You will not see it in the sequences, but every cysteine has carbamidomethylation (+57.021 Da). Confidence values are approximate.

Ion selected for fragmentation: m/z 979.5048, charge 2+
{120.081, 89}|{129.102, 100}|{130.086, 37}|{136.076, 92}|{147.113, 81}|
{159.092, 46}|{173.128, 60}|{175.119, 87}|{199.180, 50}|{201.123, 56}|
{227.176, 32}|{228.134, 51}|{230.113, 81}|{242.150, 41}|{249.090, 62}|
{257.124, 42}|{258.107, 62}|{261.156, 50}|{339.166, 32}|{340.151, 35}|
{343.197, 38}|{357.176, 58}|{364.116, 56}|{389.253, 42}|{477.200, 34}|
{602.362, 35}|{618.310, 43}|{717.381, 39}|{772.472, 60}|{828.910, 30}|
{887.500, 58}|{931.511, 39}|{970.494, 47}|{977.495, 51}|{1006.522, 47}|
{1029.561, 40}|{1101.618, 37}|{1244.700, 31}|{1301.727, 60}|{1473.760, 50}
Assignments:
- y1, 175.119
- y3, 389.253
- y5, 602.362
- y7, 772.472
- y8, 887.500
- y11, 1244.700
- y12, 1301.727
- y14, 1473.760
- b2, 258.107
- b3, 357.176
- b3-H2O, 339.166
- b3-NH3, 340.151
- a2, 230.113
- parent-H2O^2, 970.494
- immonium F, 120.081
Ranked matches: {"QEVQGDGPFLDGINVTIR": "99%"}
Molecular formula: C85H136N24O29 | Theoretical neutral mass: 1956.9905 Da | Precursor error: +2.3 ppm | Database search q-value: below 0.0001 | From protein: Ubiquitin-protein ligase E3C (UBE3C, Q15386) | Position in protein: 711-728 | Species: Homo sapiens | Observed mass: 1956.995 Da | Residues whose order the peaks leave open: Q1-E2, G5-D6, P8-L10, G12-I13, N14-V15, T16-I17
Apparently also in the isolation window: M(ox)TDIM(ox)TEGITIVEDINK, 2+, precursor 977.97. Ions: y1 147.113, b2 249.090, y2 261.156, b3 364.116, b4 477.200, y5 618.310, y6 717.381, y8 931.511, y10 1101.618

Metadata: The sample was taken from Homo sapiens. The sample: strain: SUM159; material: cancer cells; resistance: MZ1-resistant; extract: total proteome. Protease used: trypsin. MS/MS fragmentation: HCD.